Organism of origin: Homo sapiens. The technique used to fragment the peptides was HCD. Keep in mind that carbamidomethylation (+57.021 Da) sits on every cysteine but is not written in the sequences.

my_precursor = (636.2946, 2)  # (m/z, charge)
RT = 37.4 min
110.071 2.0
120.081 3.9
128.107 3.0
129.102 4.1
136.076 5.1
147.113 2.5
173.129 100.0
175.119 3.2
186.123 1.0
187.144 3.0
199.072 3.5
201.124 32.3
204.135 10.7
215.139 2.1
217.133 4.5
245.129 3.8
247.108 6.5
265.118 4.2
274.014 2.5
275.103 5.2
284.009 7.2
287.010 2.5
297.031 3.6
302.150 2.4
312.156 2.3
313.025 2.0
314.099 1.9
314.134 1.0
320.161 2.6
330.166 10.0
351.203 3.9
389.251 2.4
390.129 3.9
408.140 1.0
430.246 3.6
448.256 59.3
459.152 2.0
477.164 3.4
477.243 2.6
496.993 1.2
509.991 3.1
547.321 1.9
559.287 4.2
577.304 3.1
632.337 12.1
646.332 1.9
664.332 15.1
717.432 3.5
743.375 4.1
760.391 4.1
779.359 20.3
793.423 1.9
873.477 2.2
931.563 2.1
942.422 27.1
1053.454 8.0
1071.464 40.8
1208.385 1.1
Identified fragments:
mz,ion
120.081,imm F
129.102,y1-H2O
136.076,imm Y
147.113,y1
173.129,a2
186.123,y2-H2O
201.124,b2
204.135,y2
217.133,internal-PF-CO
245.129,internal-PF
302.150,internal-PFG
312.156,b3-H2O
314.134,internal-SEP
330.166,b3
351.203,y3
390.129,internal-EYD-H2O
408.140,internal-EYD
430.246,y4-H2O
448.256,y4
559.287,y5-H2O
577.304,y5
664.332,y6
779.359,y7
942.422,y8
1053.454,y9-H2O
1071.464,y9
Likeliest peptide: SIEYDSEPFGK
Estimated confidence: almost certain, 99%
PTMs: none
Chemical formula: C57H82N12O21
Calculated monoisotopic mass: 1270.5717 Da
Matched intensity: 78%
Bond coverage: 9 of 10
From protein: Cryptochrome-1 (CRY1, Q16526)
Protein positions: 97-107
Taxon: Homo sapiens